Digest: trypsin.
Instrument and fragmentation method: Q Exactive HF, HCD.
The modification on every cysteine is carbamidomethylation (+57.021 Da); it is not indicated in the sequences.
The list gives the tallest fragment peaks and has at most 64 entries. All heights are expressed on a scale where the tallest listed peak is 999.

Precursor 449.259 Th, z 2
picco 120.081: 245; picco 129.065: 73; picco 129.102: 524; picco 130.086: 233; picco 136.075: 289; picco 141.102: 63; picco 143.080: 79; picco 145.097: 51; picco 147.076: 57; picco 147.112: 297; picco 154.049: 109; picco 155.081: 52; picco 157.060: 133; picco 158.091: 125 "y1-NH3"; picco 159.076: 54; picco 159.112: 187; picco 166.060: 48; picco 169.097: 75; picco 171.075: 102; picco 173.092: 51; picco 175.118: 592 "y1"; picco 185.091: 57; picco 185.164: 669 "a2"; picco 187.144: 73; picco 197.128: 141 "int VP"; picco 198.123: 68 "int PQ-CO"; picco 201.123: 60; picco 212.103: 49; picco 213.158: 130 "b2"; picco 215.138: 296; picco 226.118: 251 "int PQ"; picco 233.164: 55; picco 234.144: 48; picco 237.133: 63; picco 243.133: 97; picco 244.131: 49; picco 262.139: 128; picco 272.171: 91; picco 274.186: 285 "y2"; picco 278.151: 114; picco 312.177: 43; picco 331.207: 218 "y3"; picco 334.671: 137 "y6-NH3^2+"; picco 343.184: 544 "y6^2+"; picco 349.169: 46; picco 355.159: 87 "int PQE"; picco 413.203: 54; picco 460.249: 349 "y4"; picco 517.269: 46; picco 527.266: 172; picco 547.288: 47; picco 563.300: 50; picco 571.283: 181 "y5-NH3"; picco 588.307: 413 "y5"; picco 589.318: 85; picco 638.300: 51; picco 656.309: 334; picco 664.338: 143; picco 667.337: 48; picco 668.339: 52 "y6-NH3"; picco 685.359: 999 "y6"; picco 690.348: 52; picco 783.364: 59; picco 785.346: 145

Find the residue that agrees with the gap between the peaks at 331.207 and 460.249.
Spacing 129.042 -> glutamate (E), residue mass 129.043.

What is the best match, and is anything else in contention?
LVPQEGVR
How sure: confident

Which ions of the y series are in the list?
y1, y2, y3, y4, y5 and y6.